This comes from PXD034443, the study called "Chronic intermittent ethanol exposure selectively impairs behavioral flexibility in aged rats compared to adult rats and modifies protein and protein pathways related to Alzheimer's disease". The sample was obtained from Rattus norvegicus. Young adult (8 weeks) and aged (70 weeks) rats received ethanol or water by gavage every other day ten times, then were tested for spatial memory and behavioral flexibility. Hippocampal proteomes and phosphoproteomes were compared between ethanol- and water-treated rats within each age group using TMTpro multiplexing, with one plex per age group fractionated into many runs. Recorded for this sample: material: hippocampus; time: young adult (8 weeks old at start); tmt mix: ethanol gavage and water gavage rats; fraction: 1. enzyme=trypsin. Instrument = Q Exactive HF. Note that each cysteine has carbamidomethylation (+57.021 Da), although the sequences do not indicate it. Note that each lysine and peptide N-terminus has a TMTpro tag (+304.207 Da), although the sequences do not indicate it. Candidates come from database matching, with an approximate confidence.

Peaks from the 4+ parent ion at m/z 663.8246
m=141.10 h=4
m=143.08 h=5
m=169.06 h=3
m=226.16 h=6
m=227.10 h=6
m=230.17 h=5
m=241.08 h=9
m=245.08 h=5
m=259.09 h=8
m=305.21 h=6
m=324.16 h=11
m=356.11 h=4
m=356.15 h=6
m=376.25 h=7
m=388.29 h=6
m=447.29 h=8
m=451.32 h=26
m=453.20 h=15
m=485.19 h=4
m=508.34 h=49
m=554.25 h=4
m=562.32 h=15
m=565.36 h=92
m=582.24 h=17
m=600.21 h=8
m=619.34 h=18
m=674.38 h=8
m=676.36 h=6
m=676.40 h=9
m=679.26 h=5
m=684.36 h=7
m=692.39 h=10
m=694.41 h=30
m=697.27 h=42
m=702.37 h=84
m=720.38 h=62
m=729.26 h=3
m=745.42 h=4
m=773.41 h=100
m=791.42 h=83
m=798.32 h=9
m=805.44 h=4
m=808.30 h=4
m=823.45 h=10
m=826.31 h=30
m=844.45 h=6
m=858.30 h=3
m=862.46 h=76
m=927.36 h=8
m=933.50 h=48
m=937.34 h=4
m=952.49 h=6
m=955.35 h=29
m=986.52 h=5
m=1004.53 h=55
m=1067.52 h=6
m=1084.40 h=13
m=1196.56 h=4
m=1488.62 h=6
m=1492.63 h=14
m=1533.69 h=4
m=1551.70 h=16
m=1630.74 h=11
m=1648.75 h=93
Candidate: AADGTAAAAPPEEEDEEEGGK
Assignment confidence: confident, 99%
Chemical formula: C98[13C]14H176N24[15N]4O45
Calculated mass: 2651.2695 Da
Mass error: -0.1 ppm
Share of listed intensity explained: 86%
Protein: FERM, ARHGEF and pleckstrin domain-containing protein 1 (Farp1, F1LYQ8)
Location: 439-459
Organism: Rattus norvegicus
Neutral mass: 2651.269 Da
Residues the ladder does not order: P11-E13
Identified fragments:
y1 +K	451.32
y1++	226.16
y2 +G	508.34
y3 +G	565.36
y4 +E	694.41
y5 +E	823.45
y6 +E	952.49
y7 +D	1067.52
y8 +E	1196.56
y11 +PEE	1551.70
y12 +P	1648.75
b1 +A	376.25
b2 +A	447.29
b3 +D	562.32
b4 +G	619.34
b5 +T	720.38
b6 +A	791.42
b7 +A	862.46
b8 +A	933.50
b9 +A	1004.53
y4-H2O	676.40
y5-H2O	805.44
y11-H2O	1533.69
y12-H2O	1630.74
b5-H2O	702.37
b6-H2O	773.41
b7-H2O	844.45
b9-H2O	986.52
a5	692.39
internal-AA	143.08
internal-PE	227.10
internal-EE-H2O	241.08
internal-ED	245.08
internal-EE	259.09
internal-PPE	324.16
internal-PEE	356.15
internal-PPEE	453.20
internal-PEEE	485.19
internal-PPEEE	582.24
internal-PEEED	600.21
internal-PPEEED	697.27
internal-PEEEDE	729.26
cleaved tag	305.21